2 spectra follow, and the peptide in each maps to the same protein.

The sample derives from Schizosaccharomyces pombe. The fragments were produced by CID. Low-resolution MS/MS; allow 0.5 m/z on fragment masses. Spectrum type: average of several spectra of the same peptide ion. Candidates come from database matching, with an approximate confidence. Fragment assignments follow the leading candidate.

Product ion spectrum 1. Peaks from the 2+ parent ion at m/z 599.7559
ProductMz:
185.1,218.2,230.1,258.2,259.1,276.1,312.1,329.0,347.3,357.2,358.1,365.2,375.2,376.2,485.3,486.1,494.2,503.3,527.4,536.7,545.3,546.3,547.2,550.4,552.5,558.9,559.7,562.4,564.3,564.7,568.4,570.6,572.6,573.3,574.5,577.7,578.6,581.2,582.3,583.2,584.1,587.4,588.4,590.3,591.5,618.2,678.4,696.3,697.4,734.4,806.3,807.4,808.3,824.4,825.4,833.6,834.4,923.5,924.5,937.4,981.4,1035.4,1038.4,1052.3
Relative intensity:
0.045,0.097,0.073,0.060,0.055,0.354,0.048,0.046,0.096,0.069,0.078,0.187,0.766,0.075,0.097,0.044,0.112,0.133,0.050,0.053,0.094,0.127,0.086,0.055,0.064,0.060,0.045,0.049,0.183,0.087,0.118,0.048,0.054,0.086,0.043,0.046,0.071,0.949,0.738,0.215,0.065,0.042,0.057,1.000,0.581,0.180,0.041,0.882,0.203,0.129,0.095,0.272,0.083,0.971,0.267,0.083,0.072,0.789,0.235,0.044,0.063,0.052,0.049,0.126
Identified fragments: y2 +AK at 218.2, y3 +F at 365.2, y4 +E at 494.2, y5 +S at 581.2, y6 +D at 696.3, y7 +Q at 824.4, y8 +V at 923.5, y9 +D at 1038.4, b2 +C[Carbamidomethyl]D at 276.1, b3 +V at 375.2, b4 +Q at 503.3, b5 +D at 618.2, b8 +SEF at 981.4, b9 +A at 1052.3, y5-NH3 at 564.3, y6-H2O at 678.4, y7-NH3 at 807.4, b2-H2O at 258.2, b3-H2O at 357.2, b4-H2O at 485.3, b9-NH3 at 1035.4, y3-H2O or a3 at 347.3, y7-H2O or a7 at 806.3, b3 isotope at 376.2, y6 isotope at 697.4, y7-NH3 isotope at 808.3, y7 isotope at 825.4, y8 isotope at 924.5
Putative IDs: {"C[Carbamidomethyl]DVQDSEFAK": "99%"}

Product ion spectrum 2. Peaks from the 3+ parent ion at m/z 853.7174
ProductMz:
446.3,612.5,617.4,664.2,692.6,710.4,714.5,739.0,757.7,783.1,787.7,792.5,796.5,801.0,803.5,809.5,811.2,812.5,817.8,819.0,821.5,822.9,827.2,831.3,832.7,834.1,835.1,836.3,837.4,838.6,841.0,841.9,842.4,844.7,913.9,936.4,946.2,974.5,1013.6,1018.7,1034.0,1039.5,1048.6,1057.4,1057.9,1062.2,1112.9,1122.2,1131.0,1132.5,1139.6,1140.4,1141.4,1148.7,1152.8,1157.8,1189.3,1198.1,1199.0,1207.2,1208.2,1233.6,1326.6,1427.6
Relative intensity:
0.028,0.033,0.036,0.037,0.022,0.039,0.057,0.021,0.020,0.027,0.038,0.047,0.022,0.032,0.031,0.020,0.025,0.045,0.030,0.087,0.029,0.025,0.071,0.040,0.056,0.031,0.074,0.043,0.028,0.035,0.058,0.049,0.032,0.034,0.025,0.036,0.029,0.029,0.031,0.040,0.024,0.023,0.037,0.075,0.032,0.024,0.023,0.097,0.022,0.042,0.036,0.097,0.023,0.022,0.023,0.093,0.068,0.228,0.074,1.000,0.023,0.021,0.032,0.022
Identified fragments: y4 at 446.3, y7 +DFL at 821.5, y8 +D at 936.4, y10 +GM[Oxidation] at 1140.4, y12 +GE at 1326.6, y13 +T at 1427.6, y13++ at 714.5, y18++ at 974.5, b10 at 1132.5, b11 +T at 1233.6, b11++ at 617.4, b13++ +GE at 710.4, b14++ +G at 739.0, b15++ +M[Oxidation] at 812.5, b19++ at 1057.4, b20++ +E at 1122.2, b21++ +A at 1157.8, b22++ +V at 1207.2, b22-H2O++ at 1198.1, y10 isotope at 1141.4
Putative IDs: {"HLDFVSC[Carbamidomethyl]SSVTGEGM[Oxidation]DDFLEAVK": "99%"}

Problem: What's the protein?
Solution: GPN-loop GTPase 1 (SPBC119.15, O42906).

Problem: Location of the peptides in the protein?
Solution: CDVQDSEFAK (180-189), HLDFVSCSSVTGEGMDDFLEAVK (235-257).

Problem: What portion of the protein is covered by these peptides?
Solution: Together they cover 33 out of 367 residues (9%).